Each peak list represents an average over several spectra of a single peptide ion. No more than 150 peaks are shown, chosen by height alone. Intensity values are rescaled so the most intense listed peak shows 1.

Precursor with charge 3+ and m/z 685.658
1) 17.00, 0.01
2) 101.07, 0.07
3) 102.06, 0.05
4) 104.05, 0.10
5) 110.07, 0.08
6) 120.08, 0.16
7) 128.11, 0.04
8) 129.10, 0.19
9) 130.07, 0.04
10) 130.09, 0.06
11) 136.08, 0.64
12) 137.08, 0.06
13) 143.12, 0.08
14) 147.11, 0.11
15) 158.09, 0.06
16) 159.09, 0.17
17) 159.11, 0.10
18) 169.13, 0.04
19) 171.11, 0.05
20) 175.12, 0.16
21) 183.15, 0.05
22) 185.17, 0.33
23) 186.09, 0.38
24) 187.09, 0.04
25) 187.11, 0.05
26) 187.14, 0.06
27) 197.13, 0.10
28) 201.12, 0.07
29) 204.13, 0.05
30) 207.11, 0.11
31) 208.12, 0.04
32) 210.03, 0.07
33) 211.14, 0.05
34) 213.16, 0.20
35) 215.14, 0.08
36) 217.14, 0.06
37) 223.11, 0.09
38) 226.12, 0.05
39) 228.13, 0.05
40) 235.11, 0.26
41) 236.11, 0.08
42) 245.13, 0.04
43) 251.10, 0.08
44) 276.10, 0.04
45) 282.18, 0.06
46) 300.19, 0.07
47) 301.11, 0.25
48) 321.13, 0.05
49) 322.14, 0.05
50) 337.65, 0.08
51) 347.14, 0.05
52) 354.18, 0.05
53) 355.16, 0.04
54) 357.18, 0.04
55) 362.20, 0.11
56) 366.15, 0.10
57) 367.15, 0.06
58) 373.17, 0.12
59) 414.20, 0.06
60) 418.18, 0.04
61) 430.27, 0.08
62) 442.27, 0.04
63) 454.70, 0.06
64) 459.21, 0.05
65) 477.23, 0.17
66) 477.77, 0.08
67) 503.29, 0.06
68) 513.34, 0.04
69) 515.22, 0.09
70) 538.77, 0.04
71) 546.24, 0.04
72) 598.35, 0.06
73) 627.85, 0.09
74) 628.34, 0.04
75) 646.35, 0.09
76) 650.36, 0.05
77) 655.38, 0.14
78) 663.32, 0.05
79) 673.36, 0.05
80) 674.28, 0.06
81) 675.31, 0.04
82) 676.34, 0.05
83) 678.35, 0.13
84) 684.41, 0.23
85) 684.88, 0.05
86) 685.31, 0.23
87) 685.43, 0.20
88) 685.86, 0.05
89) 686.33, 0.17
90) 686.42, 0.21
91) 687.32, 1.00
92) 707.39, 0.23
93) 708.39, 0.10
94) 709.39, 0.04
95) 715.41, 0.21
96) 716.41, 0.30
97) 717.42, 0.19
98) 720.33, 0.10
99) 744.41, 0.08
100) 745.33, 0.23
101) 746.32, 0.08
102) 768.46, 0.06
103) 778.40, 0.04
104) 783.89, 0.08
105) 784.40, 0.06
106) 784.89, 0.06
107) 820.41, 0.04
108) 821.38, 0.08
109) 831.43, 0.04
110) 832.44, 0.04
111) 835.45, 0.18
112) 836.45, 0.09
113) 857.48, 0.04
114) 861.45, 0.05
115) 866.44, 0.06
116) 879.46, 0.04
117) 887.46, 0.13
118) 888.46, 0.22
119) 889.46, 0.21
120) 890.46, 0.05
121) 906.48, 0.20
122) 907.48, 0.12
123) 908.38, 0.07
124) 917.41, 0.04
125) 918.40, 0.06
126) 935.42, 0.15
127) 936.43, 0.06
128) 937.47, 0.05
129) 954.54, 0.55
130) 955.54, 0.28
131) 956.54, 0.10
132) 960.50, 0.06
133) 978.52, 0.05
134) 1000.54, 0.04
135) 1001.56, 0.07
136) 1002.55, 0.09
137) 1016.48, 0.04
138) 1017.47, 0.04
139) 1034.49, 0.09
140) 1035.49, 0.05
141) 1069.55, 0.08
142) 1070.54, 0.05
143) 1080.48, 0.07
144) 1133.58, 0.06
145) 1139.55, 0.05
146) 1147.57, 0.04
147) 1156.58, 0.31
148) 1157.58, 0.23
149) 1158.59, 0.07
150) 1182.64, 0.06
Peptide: M[Oxidation]QAAGAQAYLVNTGWN[Deamidated]GTGK
Conf.: 99%
Also possible: nothing close
Formula: C88H135N25O30S
Calculated monoisotopic mass: 2053.9527 Da
Protein: Phosphoenolpyruvate carboxykinase (ATP) (pckA, P22259)
Position in protein: 429-448
Assignments:
147.11  y1+
204.13  y2+
362.20  y4+
477.23  y5+
663.32  y6+
720.33  y7+
821.38  y8+
935.42  y9+
1034.49  y10+
1147.57  y11+
276.10  b2+
347.14  b3+
418.18  b4+
546.24  b6+
745.33  b8+
908.38  b9+
129.10  y1-H2O+
130.09  y1-NH3+
187.11  y2-NH3+
459.21  y5-H2O+
917.41  y9-H2O+
918.40  y9-NH3+
1016.48  y10-H2O+
1017.47  y10-NH3+
354.18  b4-CH4SO+
101.07  immonium Q
104.05  immonium M
136.08  immonium Y
159.09  immonium W
137.08  immonium Y isotope
746.32  b8+ isotope
936.43  y9+ isotope
1035.49  y10+ isotope

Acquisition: The specimen is from Escherichia coli. The method of fragmentation was HCD.